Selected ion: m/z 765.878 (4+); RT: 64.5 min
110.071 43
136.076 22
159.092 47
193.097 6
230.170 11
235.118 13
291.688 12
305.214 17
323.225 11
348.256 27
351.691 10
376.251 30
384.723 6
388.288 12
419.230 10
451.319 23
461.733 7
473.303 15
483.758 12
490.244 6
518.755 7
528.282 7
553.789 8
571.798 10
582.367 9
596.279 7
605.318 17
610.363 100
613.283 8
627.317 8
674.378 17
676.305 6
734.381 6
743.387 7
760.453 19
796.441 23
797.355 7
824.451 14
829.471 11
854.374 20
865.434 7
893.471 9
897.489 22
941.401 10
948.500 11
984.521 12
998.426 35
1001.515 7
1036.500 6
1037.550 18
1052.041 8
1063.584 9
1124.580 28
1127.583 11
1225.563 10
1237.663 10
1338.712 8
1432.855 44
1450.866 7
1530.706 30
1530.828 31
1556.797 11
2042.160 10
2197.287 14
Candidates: {"[TMTpro]-APHWTSASLTEAAAHPHS[Phospho]PEM[Oxidation]K[TMTpro]": "almost certain"}
Modifications: a TMTpro tag on the N-terminus, phosphorylation on S18, oxidation on M21 and a TMTpro tag on K22
Formula: C119[13C]14H205N32[15N]4O42PS
Calculated monoisotopic mass: 3059.4822 Da
Species: Rattus norvegicus
Residues the ladder does not order: L9-E11, A13-H15, P16-S18, P19-M21
Peak labels: y1 = 451.319, y4 = 824.451, y7 = 1225.563, y7(2+) = 613.283, b1 = 376.251, b2 = 473.303, b3 = 610.363, b4 = 796.441, b5 = 897.489, b6 = 984.521, b7(2+) = 528.282, b8(2+) = 571.798, b11(2+) = 743.387, b12 = 1556.797, y4-CH4SO = 760.453, y5-H3PO4 = 893.471, y7-H3PO4 = 1127.583, b6-H2O(2+) = 483.758, b7-H2O = 1037.550, b8-H2O = 1124.580, b9-H2O = 1237.663, b10-H2O = 1338.712, b11-H2O(2+) = 734.381, a1 = 348.256, a3 = 582.367, int PH = 235.118, imm. H = 110.071, imm. W = 159.092, cleaved tag = 305.214

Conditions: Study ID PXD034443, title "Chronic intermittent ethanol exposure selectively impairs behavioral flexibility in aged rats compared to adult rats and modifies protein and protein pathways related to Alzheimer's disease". Sample species: Rattus norvegicus. Enzyme: trypsin. Acquired on Q Exactive HF.